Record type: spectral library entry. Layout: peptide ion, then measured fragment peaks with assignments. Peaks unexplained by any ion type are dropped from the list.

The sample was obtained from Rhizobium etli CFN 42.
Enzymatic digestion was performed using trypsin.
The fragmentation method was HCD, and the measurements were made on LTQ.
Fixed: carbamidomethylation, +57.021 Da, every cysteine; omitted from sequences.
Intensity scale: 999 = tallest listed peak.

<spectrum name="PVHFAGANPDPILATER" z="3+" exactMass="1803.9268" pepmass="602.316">
<MZ>110.0717 120.0811 157.1339 175.1194 183.1496 185.0925 185.1288 211.1444 213.0874 327.1314 334.1887 397.7016 400.2382 405.2091 476.2473 481.2594 503.7419 506.2778 552.2990 589.3318 609.3130 680.3527 702.4152 766.4027 777.3679 794.3958 799.4686 914.4913 1006.4753 1011.5484</MZ>
<height>68 46 51 136 180 43 44 104 336 35 54 79 195 40 160 55 54 35 67 325 44 175 101 43 44 370 999 57 138 56</height>
<ion>"immonium H" "immonium F" "internal-LA-CO" "y1" "internal-PI-CO" "internal-PD-CO" "internal-LA" "internal-PI" "internal-PD" "internal-NPD" "b3" "b8^2+" "y7^2+" "y3" "y4" "b4" "b10^2+" "y9^2+" "b5" "y5" "b6" "b7" "y6" "a8" "b8-NH3" "b8" "y7" "y8" "b10" "y9"</ion>
</spectrum>
P(correct): 0.99

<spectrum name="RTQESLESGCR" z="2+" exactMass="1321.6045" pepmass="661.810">
<MZ>112.0872 157.1090 158.0930 175.1195 218.0600 230.1142 318.1245 375.1456 462.1766 479.2043 515.2582 602.2888 652.8032 653.2987 715.3799 721.3345 808.3634 816.4250 827.3949 844.4185 931.4545 937.4081 988.4772 1065.4608 1120.5142 1148.5023 1166.5143</MZ>
<height>32 87 86 567 28 31 58 60 78 273 118 30 299 999 65 31 121 48 49 367 64 33 105 61 55 136 240</height>
<ion>"immonium R-NH3" "y1-H2O" "y1-NH3" "y1" "internal-GC" "internal-TQ" "y2-NH3" "y3-NH3" "y4-NH3" "y4" "b4" "b5" "parent-H2O^2+" "parent-NH3^2+" "b6" "y6" "y7" "a7" "b7-NH3" "b7" "b8" "y8" "b9" "y9" "a10" "b10" "y10"</ion>
</spectrum>
P(correct): 0.99

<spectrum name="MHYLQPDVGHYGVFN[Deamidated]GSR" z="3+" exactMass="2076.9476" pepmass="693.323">
<MZ>110.0716 136.0761 175.1193 213.0873 241.1123 249.1600 269.1071 277.1553 301.1299 319.1730 405.2142 432.1704 434.2005 506.2392 519.2428 581.2685 589.7751 597.2890 649.6445 673.3137 703.3295 737.3592 758.3535 758.8488 823.9006 900.4210 905.4334 1037.4803 1094.5016 1193.5756 1405.6509</MZ>
<height>309 106 156 51 150 126 999 74 87 393 77 380 156 50 98 149 58 98 133 144 450 355 113 267 85 388 186 90 166 73 321</height>
<ion>"immonium H" "immonium Y" "y1" "internal-PD" "a2" "internal-YL-CO" "b2" "internal-YL" "internal-HY" "y3" "internal-YLQ" "b3" "y4" "internal-PDVGH" "y9^2+" "y5" "b10^2+" "y11^2+" "y17^3+" "b5" "y13^2+" "y7" "y14-H2O^2+" "y14-NH3^2+" "y15^2+" "y8" "y16^2+" "y9" "y10" "y11" "y13"</ion>
</spectrum>
P(correct): 0.99